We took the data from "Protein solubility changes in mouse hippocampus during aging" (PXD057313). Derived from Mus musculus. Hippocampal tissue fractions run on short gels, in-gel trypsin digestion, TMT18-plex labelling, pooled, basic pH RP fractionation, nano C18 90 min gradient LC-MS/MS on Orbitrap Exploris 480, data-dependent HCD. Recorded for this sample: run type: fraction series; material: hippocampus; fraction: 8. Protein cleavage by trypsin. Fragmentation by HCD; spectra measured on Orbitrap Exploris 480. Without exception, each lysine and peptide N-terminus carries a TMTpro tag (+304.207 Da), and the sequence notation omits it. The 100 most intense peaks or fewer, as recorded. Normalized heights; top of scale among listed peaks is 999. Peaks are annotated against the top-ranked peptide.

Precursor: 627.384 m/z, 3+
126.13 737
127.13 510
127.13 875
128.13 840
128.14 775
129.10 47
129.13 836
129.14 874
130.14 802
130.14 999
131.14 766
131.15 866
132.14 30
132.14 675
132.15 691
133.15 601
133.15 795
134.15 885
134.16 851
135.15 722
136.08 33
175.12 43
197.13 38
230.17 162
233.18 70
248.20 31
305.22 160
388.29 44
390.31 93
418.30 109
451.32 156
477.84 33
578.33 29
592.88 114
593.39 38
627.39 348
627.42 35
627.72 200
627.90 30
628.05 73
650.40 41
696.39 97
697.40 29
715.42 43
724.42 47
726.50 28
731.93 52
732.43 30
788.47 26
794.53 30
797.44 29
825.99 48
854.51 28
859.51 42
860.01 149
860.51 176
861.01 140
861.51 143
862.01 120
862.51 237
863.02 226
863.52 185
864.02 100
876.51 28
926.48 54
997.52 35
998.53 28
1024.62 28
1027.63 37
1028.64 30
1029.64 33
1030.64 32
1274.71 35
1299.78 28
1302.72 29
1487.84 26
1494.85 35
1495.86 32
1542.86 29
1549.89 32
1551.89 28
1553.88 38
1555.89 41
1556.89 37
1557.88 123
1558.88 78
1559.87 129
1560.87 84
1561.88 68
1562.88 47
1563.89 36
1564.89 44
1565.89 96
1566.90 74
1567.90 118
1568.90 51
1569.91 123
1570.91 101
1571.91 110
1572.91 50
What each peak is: reporter ion at 126.13, reporter ion at 127.13, reporter ion at 127.13, reporter ion at 128.13, reporter ion at 128.14, reporter ion at 129.13, reporter ion at 129.14, reporter ion at 130.14, reporter ion at 130.14, reporter ion at 131.14, reporter ion at 131.15, reporter ion at 132.14, reporter ion at 132.14, reporter ion at 132.15, reporter ion at 133.15, reporter ion at 133.15, reporter ion at 134.15, reporter ion at 134.16, reporter ion at 135.15, immonium Y at 136.08, tag ion at 305.22, a1 at 390.31, b1 at 418.30, y1 at 451.32, y3^2 at 477.84, y5^2 at 592.88, y5^2 M+1 at 593.39, prec^3 at 627.39, prec^3 M+1 at 627.72, prec^3 M+2 at 628.05, y6^2 at 650.40, b3 at 696.39, b3 M+1 at 697.40, b7^2 at 715.42, y7^2 at 731.93, y7^2 M+1 at 732.43, b4 at 797.44, b5 at 926.48, b6 at 997.52, b6 M+1 at 998.53, y6 at 1299.78
Ranked matches:
  LYDTEAKK	99%
Monoisotopic mass: 1879.1236 Da; Intensity explained: 79%; Cleavages seen: 7 of 7; Source protein: WD repeat-containing protein 91 (Wdr91, Q7TMQ7); Protein positions: 478-485; Residues whose order the peaks leave open: none